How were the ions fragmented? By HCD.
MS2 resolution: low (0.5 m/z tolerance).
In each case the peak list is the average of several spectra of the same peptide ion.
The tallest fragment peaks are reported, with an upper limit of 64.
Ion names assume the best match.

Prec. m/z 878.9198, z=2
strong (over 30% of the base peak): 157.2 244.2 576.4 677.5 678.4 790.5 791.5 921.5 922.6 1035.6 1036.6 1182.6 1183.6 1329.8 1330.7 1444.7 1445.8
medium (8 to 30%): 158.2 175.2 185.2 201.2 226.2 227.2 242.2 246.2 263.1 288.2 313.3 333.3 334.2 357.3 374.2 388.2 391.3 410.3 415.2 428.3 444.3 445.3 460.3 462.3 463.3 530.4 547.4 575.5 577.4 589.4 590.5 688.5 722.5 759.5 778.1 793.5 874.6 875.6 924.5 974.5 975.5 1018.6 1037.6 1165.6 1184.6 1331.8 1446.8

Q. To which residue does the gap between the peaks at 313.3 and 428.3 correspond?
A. A residue mass of 115.0, that of aspartate (D), matches the observed gap of 115.0.

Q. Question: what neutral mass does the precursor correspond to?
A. In daltons, 1755.825, from (m/z − 1.00728) × 2.

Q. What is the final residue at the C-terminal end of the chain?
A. Arginine (R).

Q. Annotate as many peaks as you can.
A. 157.2 -> a2 | 175.2 -> y1 | 185.2 -> b2 | 246.2 -> y2 | 313.3 -> b3 | 333.3 -> y3 | 410.3 -> b4-H2O | 428.3 -> b4 | 444.3 -> y4-H2O | 445.3 -> y4-NH3 | 462.3 -> y4 | 547.4 -> a5 | 575.5 -> b5 | 576.4 -> y5 | 577.4 -> y5+i | 677.5 -> y6 | 678.4 -> y6+i | 722.5 -> b6 | 778.1 -> y13-H2O^2 | 790.5 -> y7 | 791.5 -> y7+i | 921.5 -> y8 | 922.6 -> y8+i | 1018.6 -> y9-NH3 | 1035.6 -> y9 | 1036.6 -> y9+i | 1165.6 -> y10-NH3 | 1182.6 -> y10 | 1183.6 -> y10+i | 1329.8 -> y11 | 1330.7 -> y11+i | 1444.7 -> y12 | 1445.8 -> y12+i

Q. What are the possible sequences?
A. {"ALQDFFNMLTNESAR": 0.99}

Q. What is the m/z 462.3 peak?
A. That's y4 at m/z 462.3, in other words the last 4 residues (ESAR), charge 1+.

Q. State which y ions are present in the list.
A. y1, y2, y3, y4, y5, y6, y7, y8, y9, y10, y11 and y12.